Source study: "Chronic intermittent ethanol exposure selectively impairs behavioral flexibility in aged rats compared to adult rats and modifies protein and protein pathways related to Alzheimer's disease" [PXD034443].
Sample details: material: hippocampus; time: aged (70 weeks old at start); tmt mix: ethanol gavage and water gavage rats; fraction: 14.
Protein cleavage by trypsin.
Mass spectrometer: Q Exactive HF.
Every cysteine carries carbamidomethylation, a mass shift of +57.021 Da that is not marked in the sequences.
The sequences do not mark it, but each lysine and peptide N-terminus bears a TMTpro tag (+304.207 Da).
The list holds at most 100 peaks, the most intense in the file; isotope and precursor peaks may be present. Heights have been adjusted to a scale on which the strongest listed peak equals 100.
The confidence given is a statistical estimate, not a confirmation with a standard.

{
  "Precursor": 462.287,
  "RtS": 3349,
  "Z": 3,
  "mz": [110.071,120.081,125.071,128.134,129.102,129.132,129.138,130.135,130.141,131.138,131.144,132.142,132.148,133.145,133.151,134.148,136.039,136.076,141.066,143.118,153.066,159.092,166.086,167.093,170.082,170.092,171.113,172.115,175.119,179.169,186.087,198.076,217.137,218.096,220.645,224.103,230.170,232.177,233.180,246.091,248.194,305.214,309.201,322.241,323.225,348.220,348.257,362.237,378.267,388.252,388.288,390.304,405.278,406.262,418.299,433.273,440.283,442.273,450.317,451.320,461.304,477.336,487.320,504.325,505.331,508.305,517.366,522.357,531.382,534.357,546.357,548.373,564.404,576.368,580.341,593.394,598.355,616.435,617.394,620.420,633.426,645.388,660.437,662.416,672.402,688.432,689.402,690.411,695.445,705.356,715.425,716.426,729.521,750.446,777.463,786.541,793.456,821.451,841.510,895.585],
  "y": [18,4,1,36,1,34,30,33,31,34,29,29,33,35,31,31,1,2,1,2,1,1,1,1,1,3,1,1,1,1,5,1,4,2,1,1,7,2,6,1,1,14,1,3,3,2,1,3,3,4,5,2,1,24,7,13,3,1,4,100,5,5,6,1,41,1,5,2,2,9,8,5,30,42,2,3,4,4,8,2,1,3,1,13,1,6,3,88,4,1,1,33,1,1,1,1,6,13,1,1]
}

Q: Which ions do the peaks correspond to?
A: 451.320 [y1] | 564.404 [y2] | 695.445 [y3] | 406.262 [b1] | 505.331 [b2] | 576.368 [b3] | 690.411 [b4] | 821.451 [b5] | 487.320 [b2-H2O] | 672.402 [b4-H2O] | 378.267 [a1] | 477.336 [a2] | 548.373 [a3] | 662.416 [a4] | 793.456 [a5] | 143.118 [internal VA-CO] | 171.113 [internal VA] | 186.087 [internal AN] | 218.096 [internal NM-CO] | 246.091 [internal NM] | 305.214 [whole tag] | 128.134 [tag reporter] | 129.132 [tag reporter] | 129.138 [tag reporter] | 130.135 [tag reporter] | 130.141 [tag reporter] | 131.138 [tag reporter] | 131.144 [tag reporter] | 132.142 [tag reporter] | 132.148 [tag reporter] | 133.145 [tag reporter] | 133.151 [tag reporter] | 134.148 [tag reporter]

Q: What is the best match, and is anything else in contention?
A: TVANMIK - confident, 99%

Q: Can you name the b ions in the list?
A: b1, b2, b3, b4 and b5.

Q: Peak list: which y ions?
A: y1, y2 and y3.

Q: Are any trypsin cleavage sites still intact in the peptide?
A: Zero missed sites.